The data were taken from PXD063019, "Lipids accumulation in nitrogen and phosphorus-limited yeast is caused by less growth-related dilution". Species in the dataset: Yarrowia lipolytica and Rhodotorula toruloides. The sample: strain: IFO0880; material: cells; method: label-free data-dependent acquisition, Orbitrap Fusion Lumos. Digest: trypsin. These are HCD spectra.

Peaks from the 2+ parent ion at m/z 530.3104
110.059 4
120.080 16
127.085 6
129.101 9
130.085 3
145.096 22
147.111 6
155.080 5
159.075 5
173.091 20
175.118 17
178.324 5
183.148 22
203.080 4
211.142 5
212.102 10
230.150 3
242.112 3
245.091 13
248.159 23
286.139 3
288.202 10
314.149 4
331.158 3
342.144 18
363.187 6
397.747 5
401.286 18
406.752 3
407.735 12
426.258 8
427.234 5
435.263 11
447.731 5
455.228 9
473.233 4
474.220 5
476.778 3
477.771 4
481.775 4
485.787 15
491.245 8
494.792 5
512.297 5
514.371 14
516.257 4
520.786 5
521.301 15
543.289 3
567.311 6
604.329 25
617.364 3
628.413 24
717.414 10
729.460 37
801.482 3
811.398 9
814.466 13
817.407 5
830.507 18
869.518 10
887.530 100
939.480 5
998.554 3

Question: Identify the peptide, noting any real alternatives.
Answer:
- ATGTTNLLLR | 99%

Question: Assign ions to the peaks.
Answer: 887.530: y(8), 729.460: y(6), 628.413: y(5), 145.096: a(2), 173.091: b(2), 401.286: y(3), 830.507: y(7), 175.118: y(1), 521.301: prec-H2O^2, 485.787: y(9)-H2O^2, 514.371: y(4), 435.263: y(8)-H2O^2, 869.518: y(8)-H2O, 288.202: y(2), 212.102: b(3)-H2O, 155.080: b(2)-H2O, 159.075: internal-TG, 494.792: y(9)^2, 406.752: y(7)-H2O^2, 331.158: b(4)

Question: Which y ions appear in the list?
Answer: y1, y2, y3, y4, y5, y6, y7, y8 and y9.

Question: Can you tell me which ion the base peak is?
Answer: At m/z 887.530 the ion is y(8), which denotes the last 8 residues (GTTNLLLR), charge 1+.